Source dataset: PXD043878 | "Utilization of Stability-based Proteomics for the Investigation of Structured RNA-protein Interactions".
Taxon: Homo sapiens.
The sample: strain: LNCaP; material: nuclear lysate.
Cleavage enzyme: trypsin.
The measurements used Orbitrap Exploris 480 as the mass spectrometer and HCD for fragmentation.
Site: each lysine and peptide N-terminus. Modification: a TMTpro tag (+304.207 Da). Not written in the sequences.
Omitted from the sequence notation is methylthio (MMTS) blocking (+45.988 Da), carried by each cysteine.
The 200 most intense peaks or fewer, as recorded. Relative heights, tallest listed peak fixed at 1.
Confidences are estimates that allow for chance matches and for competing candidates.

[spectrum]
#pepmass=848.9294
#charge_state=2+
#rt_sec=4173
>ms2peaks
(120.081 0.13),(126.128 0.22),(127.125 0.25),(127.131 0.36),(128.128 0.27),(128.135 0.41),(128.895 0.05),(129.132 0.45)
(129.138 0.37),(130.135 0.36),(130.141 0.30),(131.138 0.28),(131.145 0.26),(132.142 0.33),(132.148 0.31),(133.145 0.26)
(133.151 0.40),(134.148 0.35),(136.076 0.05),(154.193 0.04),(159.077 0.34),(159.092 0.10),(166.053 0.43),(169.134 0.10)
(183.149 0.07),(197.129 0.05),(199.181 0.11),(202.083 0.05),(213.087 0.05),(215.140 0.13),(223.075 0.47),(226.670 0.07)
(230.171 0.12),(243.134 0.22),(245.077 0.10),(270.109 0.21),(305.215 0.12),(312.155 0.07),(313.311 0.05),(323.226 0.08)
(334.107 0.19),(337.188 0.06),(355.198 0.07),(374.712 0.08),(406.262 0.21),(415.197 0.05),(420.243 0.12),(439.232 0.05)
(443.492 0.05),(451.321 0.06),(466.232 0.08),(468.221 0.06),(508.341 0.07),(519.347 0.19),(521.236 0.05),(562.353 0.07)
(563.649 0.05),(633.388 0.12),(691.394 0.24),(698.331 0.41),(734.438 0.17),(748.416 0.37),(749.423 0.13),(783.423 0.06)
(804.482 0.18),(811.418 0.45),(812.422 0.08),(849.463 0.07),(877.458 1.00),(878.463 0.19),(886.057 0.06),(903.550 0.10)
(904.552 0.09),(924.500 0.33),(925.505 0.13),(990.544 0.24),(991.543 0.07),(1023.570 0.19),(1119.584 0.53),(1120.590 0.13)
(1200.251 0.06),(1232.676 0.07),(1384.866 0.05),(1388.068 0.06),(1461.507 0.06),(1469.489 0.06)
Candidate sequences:
1. TLNDELEIIEGM[Oxidation]	99%
Formula: C66[13C]7H122N14[15N]2O27S; Theoretical neutral mass: 1695.8562 Da; Error: -7.0 ppm; Cleavages seen: 10 of 11; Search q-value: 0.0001; Organism: Homo sapiens; Precursor neutral mass: 1695.844 Da; Cleavage: one end was not made by the enzyme; Order not shown by the fragments: I9-E10
Peak annotations:
b5	877.458
b7	1119.584
y2	223.075
tag reporter	129.132
y1	166.053
tag reporter	128.135
tag reporter	133.151
tag reporter	129.138
b4	748.416
tag reporter	127.131
tag reporter	130.135
tag reporter	134.148
y2-CH4SO	159.077
tag reporter	132.142
tag reporter	132.148
tag reporter	130.141
tag reporter	131.138
tag reporter	128.128
tag reporter	133.145
tag reporter	131.145
tag reporter	127.125
b6	990.544
tag reporter	126.128
internal EL	243.134
b1	406.262
b5 isotope	878.463
b2	519.347
y3-H2O	334.107
b4 isotope	749.423
b7 isotope	1120.590
internal EL-CO	215.140
intact tag	305.215
b3	633.388
internal DE	245.077
b8	1232.676
a5	849.463
b6 isotope	991.543